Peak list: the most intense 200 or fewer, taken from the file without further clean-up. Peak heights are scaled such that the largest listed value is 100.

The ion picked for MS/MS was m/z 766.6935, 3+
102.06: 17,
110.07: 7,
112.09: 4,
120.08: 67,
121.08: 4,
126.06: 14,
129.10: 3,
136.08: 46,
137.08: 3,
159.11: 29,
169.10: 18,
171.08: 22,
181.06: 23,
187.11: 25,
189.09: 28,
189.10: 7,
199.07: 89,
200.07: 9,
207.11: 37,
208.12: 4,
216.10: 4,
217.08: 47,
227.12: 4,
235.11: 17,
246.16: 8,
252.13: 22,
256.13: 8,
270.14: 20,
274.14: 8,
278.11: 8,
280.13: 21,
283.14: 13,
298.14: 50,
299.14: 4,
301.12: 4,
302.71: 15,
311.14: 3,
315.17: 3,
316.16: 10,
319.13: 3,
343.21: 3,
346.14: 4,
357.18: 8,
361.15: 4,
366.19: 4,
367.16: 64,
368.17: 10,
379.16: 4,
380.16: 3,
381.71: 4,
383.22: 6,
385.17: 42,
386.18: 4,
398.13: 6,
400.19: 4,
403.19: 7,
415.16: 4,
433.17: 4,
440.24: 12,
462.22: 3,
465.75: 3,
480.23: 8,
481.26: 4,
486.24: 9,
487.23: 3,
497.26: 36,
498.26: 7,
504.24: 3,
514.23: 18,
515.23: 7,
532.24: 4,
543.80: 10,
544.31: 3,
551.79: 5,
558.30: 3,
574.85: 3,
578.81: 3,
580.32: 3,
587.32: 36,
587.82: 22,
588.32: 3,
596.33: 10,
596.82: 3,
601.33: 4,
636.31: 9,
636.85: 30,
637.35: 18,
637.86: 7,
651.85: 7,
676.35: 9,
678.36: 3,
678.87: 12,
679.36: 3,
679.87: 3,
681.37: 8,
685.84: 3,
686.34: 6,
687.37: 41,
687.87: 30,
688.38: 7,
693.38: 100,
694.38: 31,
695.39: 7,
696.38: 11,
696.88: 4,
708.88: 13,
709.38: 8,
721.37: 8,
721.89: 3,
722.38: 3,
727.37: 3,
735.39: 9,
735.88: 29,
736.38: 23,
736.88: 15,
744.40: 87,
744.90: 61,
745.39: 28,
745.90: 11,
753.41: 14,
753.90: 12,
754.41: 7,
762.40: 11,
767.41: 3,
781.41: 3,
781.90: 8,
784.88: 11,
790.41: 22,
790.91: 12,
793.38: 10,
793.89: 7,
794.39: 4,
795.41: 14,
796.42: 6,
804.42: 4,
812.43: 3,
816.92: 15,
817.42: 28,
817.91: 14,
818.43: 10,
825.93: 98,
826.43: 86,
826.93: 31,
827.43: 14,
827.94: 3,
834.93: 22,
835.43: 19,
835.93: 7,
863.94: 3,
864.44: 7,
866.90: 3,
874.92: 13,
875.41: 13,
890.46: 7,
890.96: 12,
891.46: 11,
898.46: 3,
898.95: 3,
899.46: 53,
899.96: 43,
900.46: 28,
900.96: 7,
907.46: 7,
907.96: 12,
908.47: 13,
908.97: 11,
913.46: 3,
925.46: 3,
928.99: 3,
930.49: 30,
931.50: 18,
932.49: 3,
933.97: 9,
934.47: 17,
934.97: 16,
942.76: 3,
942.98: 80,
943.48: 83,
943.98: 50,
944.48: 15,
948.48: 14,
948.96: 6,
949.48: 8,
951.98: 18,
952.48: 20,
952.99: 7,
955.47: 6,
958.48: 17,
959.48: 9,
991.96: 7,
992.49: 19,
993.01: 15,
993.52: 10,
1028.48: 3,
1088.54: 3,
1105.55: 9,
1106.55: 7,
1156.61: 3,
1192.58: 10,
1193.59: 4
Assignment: ESVSFYNTVSRPAS[+79.9663]PVGGHRA
Posterior probability: 0.99
Calculated monoisotopic mass: 2297.0590 Da
Error: -0.1 ppm
Explained intensity: 64%
Backbone bonds with an ion: 13 of 20
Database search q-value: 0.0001
Protein match: Glutamate 5-kinase (pro-4, Q7RYM2)
Taxon: Neurospora crassa
Marked peaks:
693.38 y7
825.93 y16-H3PO4++
199.07 b2-H2O
744.40 y15-H3PO4++
826.43 y16-H3PO4++ M+1
943.48 y18-H3PO4++ M+1
942.98 y18-H3PO4++
120.08 imm(F)
744.90 y15-H3PO4++ M+1
899.46 y17-H3PO4++
298.14 b3-H2O
943.98 y18-H3PO4++ M+2
217.08 b2
136.08 imm(Y)
899.96 y17-H3PO4++ M+1
385.17 b4-H2O
687.37 y14-H3PO4++
207.11 SF-CO internal
497.26 y5
587.32 y12-H3PO4++
694.38 y7 M+1
826.93 y16-H3PO4++ M+2
636.85 y13-H3PO4++
930.49 y10-H3PO4
687.87 y14-H3PO4++ M+1
159.11 SV-CO internal
900.46 y17-H3PO4++ M+2
745.39 y15-H3PO4++ M+2
189.09 a2
187.11 SV internal
587.82 y12-H3PO4++ M+1
931.50 y10-H3PO4 M+1
637.35 y13-H3PO4++ M+1
169.10 PA internal
102.06 a1
235.11 SF internal
944.48 y18-H3PO4++ M+3
827.43 y16-H3PO4++ M+3
283.14 FY-CO internal
874.92 y16++
875.41 y16++ M+1
440.24 y4
762.40 y8-H3PO4
784.88 y15-NH3++
745.90 y15-H3PO4++ M+3
793.38 y15++
543.80 y11-H3PO4++
596.33 y6
676.35 y7-NH3
636.31 y12++
200.07 b2-H2O M+1
480.23 y5-NH3
256.13 SVS-H2O internal
274.14 SVS internal
278.11 YN internal
246.16 y2
695.39 y7 M+2
991.96 y18++
498.26 y5 M+1
900.96 y17-H3PO4++ M+3
110.07 imm(H)
383.22 y3
299.14 b3-H2O M+1
381.71 y8-H3PO4++
361.15 YNT-H2O internal
386.18 b4-H2O M+1
216.10 NT internal
121.08 imm(F) M+1
532.24 b5-H2O
379.16 YNT internal
208.12 SF-CO internal M+1
112.09 imm(R-NH3)
366.19 y3-NH3
685.84 y13++
137.08 imm(Y) M+1
1028.48 y10
343.21 VSR internal
544.31 y11-H3PO4++ M+1
588.32 y12-H3PO4++ M+2
727.37 y14-H2O++
315.17 NTV internal
465.75 y10-H3PO4++
311.14 FY internal

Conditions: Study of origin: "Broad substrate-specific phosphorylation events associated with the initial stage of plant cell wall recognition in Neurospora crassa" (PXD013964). The sample comes from Neurospora crassa. Recorded for this sample: strain: FGSC 2489; genotype: wild type; medium: Vogel's salts, pre-grown on 2% sucrose; treatment: D-glucose; dose: 2 mM; time: 2 minute; extract: IMAC phosphopeptide enrichment. Proteolysis: trypsin. Instrument used: Q Exactive.